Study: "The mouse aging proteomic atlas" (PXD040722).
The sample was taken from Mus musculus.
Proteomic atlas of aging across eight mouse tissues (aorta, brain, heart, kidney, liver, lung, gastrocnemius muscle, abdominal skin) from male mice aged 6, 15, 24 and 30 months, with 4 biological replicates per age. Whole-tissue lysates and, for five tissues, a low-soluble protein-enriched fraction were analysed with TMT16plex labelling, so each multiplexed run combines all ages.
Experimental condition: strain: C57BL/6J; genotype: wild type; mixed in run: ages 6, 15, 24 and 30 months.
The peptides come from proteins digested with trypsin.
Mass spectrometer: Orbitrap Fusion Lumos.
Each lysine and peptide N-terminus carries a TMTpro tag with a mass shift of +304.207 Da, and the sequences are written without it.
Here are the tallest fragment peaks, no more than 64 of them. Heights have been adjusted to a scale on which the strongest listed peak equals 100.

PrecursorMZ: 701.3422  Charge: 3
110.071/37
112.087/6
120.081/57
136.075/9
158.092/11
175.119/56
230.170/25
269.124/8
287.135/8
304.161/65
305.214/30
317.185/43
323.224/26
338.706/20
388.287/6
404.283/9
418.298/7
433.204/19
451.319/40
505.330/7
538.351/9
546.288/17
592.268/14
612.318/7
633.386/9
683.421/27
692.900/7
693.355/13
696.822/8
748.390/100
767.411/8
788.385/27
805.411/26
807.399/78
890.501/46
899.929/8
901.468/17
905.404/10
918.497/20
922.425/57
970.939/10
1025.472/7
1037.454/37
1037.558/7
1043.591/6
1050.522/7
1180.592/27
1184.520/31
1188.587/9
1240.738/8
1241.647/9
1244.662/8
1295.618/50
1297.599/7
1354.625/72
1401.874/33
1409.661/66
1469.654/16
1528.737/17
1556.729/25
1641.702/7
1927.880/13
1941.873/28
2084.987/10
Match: RGDDGIFDDNFIEER
Reliability: 0.99
Could also be: none
PTMs: only the fixed ones
Molecular formula: C84[13C]7H137N23[15N]2O32
Calculated mass: 2101.0037 Da
Intensity explained: 72%
Backbone bonds with an ion: 13 of 14
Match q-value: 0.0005
Organism: Mus musculus
Neutral mass: 2101.005 Da
Residues the ladder does not order: G2-D3
Peak labels: 748.39: b4; 807.40: y6; 1354.63: y11; 1409.66: b10; 304.16: y2; 922.43: y7; 120.08: imm F; 175.12: y1; 1295.62: b9; 890.50: a6; 317.19: b3^2; 1037.45: y8; 1184.52: y9; 305.21: whole tag; 1180.59: b8; 788.39: b5-NH3; 805.41: b5; 1556.73: b11; 918.50: b6; 433.20: y3; 546.29: y4; 1528.74: a11; 901.47: b6-NH3; 1469.65: y12; 1927.88: b14; 693.36: y5; 158.09: y1-NH3; 905.40: y7-NH3; 696.82: b10-NH3^2; 287.14: y2-NH3; 899.93: b13^2; 1297.60: y10; 1641.70: y14; 112.09: imm R-NH3